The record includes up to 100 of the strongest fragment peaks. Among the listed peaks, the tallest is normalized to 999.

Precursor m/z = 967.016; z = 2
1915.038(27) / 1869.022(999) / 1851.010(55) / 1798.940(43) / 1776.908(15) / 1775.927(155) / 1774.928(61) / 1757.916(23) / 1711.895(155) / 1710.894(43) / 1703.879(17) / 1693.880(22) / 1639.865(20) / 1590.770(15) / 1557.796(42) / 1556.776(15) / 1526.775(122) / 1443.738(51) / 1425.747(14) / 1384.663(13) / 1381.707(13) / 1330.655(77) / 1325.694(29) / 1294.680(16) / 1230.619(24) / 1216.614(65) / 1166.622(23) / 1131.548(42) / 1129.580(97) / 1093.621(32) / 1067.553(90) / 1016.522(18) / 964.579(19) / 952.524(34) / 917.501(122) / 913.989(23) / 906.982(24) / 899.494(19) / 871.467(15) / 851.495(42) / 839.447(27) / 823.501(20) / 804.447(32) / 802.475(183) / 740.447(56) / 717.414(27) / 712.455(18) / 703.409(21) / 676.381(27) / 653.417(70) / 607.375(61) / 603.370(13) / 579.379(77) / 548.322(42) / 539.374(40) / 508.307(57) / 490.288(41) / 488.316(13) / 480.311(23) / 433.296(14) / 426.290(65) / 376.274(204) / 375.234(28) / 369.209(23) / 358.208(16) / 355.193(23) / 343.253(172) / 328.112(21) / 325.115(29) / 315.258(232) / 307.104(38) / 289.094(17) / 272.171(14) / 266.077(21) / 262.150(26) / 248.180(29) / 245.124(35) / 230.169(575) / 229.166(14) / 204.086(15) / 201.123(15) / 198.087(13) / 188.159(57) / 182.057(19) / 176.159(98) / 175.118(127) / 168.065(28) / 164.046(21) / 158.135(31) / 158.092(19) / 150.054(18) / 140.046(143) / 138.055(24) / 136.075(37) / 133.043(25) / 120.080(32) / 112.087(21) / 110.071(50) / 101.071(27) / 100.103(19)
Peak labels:
| m/z | ion |
|---|---|
| 230.169 | cleaved tag |
| 315.258 | a(1) |
| 802.475 | y(7) |
| 343.253 | b(1) |
| 175.118 | y(1) |
| 917.501 | y(8) |
| 1526.775 | y(14)-CH4SO |
| 1129.580 | y(10) |
| 1067.553 | b(8)-CH4SO |
| 1330.655 | y(12) |
| 653.417 | b(4)-CH4SO |
| 1216.614 | y(11) |
| 426.290 | b(2)-CH4SO |
| 740.447 | b(5)-CH4SO |
| 1443.738 | y(13) |
| 1131.548 | b(8) |
| 490.288 | b(2) |
| 539.374 | b(3)-CH4SO |
| 245.124 | y(2)-NH3 |
| 952.524 | b(7)-CH4SO |
| 804.447 | b(5) |
| 375.234 | y(3) |
| 101.071 | immonium Q |
| 717.414 | b(4) |
| 262.150 | y(2) |
| 1230.619 | b(9) |
| 1166.622 | b(9)-CH4SO |
| 112.087 | immonium R-NH3 |
| 703.409 | y(6) |
| 328.112 | internal PDD |
| 899.494 | y(8)-H2O |
| 158.092 | y(1)-NH3 |
| 1016.522 | b(7) |
| 358.208 | y(3)-NH3 |
| 1294.680 | b(10)-CH4SO |
| 1590.770 | y(14) |
| 1381.707 | b(11)-CH4SO |
| 488.316 | y(4) |
| 603.370 | b(3) |
Likeliest peptide: (tmt)-IM(ox)LNSPDDVQSIISR (99%)
PTMs: a TMT 6/10/11-plex tag on the N-terminus and oxidation on M2
Theoretical neutral mass: 1932.0189 Da
Share of listed intensity explained: 45%
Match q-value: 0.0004
Order not shown by the fragments: P6-D7, Q10-S11

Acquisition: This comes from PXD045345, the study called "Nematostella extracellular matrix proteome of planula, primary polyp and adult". The biological source of the sample is Nematostella vectensis. Proteolysis: trypsin. Instrument used: Q Exactive.